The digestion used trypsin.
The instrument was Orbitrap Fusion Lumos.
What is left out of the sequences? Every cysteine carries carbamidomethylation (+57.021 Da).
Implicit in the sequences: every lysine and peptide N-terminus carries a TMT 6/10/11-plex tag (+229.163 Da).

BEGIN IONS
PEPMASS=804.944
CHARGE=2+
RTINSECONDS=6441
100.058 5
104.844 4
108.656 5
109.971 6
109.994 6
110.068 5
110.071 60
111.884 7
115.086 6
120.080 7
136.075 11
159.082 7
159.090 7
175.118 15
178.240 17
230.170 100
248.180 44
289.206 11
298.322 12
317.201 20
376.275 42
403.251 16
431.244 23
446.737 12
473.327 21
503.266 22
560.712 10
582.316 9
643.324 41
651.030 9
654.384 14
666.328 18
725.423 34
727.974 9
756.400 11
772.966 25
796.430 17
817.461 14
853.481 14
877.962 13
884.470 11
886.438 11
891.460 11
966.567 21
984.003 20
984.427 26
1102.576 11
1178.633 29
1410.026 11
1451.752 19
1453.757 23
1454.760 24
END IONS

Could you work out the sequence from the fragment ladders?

For precursor m/z 804.944 and charge 2+: neutral mass 1607.873 Da.

y ions read from the C-terminal end; the starting point is water plus a proton (19.018):
y1 376.275: +357.257 = K(+229.16)
y3 654.384: +278.109 = a gap, perhaps D + Y, or F + M
y4 725.423: +71.039 = A
y5 853.481: +128.058 = Q
y6 966.567: +113.086 = L/I
y8 1178.633: +212.066 = a gap, perhaps D + P
From the final y ion to the full peptide (MH+): 430.25 = a gap, perhaps N + S, after taking off the terminal +229.16

b-ion ladder, read starting at the N-terminus, from a single proton (1.007):
b1 317.201: +316.194 = S with the terminal +229.16
b2 431.244: +114.043 = N
b4 643.324: +212.080 = a gap, perhaps D + P
b5 756.400: +113.076 = L/I
b6 884.470: +128.070 = Q
b8 1102.576: +218.106 = a gap, perhaps A + F
Last b -> MH+ - H2O (whole peptide): 488.29 = a gap, perhaps K(+229.16) + M

Joining the ladders at b 1102.576 and y 654.384: 147.07 = F
Joining the ladders at b 1102.576 and y 376.275: 131.04 = M

Together the steps give SN<212.080>LQAFMK, with each open stretch written as its mass. Read L as L or I.

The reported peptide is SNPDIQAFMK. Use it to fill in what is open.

212.080 = PD (calculated 212.080)
Its calculated mass is 1607.875 Da, and the precursor gives 1607.873.

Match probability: 0.99
Interpreted peaks:
376.28 → y1
654.38 → y3
725.42 → y4
853.48 → y5
966.57 → y6
1178.63 → y8
317.20 → b1
431.24 → b2
643.32 → b4
756.40 → b5
884.47 → b6
1102.58 → b8
289.21 → a1
403.25 → a2
796.43 → precursor-NH3^2+
120.08 → imm F
230.17 → whole tag